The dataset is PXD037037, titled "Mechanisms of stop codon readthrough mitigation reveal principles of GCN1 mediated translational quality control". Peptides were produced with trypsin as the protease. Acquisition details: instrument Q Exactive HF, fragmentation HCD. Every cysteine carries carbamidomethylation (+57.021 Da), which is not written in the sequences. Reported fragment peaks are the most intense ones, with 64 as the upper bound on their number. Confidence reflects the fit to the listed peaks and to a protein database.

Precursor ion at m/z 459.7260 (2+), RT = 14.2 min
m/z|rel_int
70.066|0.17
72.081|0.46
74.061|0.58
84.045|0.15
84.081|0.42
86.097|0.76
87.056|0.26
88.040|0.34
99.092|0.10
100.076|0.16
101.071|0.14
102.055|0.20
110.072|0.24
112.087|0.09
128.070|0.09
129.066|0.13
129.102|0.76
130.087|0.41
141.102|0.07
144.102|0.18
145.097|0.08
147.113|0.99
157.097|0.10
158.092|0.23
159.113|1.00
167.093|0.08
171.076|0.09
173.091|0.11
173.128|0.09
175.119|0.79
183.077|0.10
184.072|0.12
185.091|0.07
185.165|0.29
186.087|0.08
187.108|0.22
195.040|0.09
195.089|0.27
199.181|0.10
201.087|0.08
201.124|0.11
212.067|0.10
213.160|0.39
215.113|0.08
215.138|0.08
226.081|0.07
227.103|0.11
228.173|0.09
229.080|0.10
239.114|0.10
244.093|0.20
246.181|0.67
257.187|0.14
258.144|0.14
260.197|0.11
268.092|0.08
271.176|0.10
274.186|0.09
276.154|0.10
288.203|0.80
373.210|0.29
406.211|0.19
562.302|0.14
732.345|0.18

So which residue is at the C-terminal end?
Lysine, written K.

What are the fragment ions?
147.113 (y1); 276.154 (y2); 373.210 (y3); 732.345 (y6); 187.108 (b2); 129.102 (y1-H2O); 130.087 (y1-NH3); 258.144 (y2-H2O); 159.113 (a2); 70.066 (imm(P)); 72.081 (imm(V)); 74.061 (imm(T)); 84.045 (imm(E-H2O)); 84.081 (imm(K-NH3)); 102.055 (imm(E))

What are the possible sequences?
* SVEETPEK	good, 95%

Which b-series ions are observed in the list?
b2.

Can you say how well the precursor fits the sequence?
Error in ppm: +3.5 (calculated m/z 459.7244).

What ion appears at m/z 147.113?
The peak at m/z 147.113 belongs to y1, i.e. the last residue (K), charge 1+.